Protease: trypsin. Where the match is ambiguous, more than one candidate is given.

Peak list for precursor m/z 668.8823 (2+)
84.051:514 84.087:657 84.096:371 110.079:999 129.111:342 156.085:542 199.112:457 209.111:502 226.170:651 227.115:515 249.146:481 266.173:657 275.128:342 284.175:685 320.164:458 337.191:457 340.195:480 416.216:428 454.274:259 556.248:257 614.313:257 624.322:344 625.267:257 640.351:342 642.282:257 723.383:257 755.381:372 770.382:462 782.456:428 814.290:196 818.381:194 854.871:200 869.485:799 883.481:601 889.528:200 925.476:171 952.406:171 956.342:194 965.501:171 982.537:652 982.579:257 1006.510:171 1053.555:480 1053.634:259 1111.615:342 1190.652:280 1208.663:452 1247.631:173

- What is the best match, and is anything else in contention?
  {"KPELSSQLVAHK": "99%"}

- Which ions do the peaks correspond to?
  y2 = 284.18 | b3-H2O = 337.19 | int(LSSQ) = 416.22 | y4 = 454.27 | y7 = 782.46 | y8 = 869.49 | b8 = 883.48 | y9 = 982.58 | y10 = 1111.62 | b11 = 1190.65 | y11 = 1208.66

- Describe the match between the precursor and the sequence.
  With a calculated m/z of 668.8828, the error comes to -0.7 ppm.

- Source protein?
  Secreted protein involved in flagellar motility (BCM300_01130, A0A238GW57, Helicobacter pylori), residues 48 to 59; the same sequence is also encoded elsewhere (other genes: 18).

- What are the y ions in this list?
  y2, y4, y7, y8, y9, y10 and y11.

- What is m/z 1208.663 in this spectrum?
  That peak, m/z 1208.663, is y11: the last 11 residues (PELSSQLVAHK), charge 1+.